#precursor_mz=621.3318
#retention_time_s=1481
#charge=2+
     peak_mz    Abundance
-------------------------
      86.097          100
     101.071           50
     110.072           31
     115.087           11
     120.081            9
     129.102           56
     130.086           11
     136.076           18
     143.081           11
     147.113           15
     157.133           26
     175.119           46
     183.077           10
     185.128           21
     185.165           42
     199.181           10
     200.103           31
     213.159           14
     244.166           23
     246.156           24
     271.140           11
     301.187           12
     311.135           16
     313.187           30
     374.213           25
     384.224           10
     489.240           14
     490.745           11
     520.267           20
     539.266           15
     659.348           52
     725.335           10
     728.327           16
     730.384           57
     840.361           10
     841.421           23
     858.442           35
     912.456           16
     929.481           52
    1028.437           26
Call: LAQAQAGLDQAR
Chance of being right: 99%
Close rivals: none
Molecular formula: C51H88N18O18 | Calculated monoisotopic mass: 1240.6524 Da
Fragment annotation:
mz,ion
175.119,y1
246.156,y2
374.213,y3
489.240,y4
659.348,y6
730.384,y7
858.442,y8
929.481,y9
185.128,b2
313.187,b3
384.224,b4
841.421,y8-NH3
912.456,y9-NH3
520.267,y10-H2O 2+
157.133,a2
200.103,internal AQ
271.140,internal AQA
86.097,immonium L/I
101.071,immonium Q

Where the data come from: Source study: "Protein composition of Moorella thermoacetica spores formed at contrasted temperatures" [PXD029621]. This sample is of Moorella thermoacetica ATCC 39073 origin. Spores lysed by bead beating, proteins given a short SDS-PAGE migration and in-gel trypsin digestion; nanoLC C18 75-min gradient on a Q Exactive Plus, data-dependent HCD, label-free spectral counting. Conditions of this sample: strain: ATCC 39073; material: spores; treatment: sporulation at 55 °C; medium: meat liver agar; extract: total spore protein extract. The sample was digested using trypsin. Note that the data were acquired on Exactive Plus with HCD fragmentation.